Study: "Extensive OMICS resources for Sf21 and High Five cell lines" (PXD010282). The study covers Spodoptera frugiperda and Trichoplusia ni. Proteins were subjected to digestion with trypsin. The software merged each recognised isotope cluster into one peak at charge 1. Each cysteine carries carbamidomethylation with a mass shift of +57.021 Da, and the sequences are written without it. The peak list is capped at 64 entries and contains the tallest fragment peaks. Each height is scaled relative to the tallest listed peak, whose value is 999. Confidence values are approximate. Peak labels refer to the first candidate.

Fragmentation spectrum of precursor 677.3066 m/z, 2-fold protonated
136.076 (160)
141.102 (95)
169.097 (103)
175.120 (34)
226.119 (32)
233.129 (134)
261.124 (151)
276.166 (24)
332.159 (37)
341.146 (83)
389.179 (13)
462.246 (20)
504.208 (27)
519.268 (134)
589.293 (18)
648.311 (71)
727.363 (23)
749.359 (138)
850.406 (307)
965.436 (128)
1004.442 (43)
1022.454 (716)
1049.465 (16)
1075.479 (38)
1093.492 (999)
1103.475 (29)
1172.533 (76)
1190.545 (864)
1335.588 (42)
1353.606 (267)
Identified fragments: 175.120 [y1], 276.166 [y2], 462.246 [y3], 519.268 [y4], 648.311 [y5], 749.359 [y6], 850.406 [y7], 965.436 [y8], 1022.454 [y9], 1093.492 [y10], 1190.545 [y11], 261.124 [b2], 332.159 [b3], 389.179 [b4], 504.208 [b5], 1004.442 [y9-H2O], 1075.479 [y10-H2O], 1172.533 [y11-H2O], 233.129 [a2], 1353.606 [prec], 141.102 [int. PA-CO], 169.097 [int. PA], 226.119 [int. PAG], 341.146 [int. PAGD], 136.076 [imm Y]
Peptide call: YPAGDTTEGWTR (prob. 99%)
Mods: none
Calculated monoisotopic mass: 1352.5997 Da
Intensity explained: 97%
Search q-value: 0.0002
Measured neutral mass: 1352.599 Da
Order not shown by the fragments: none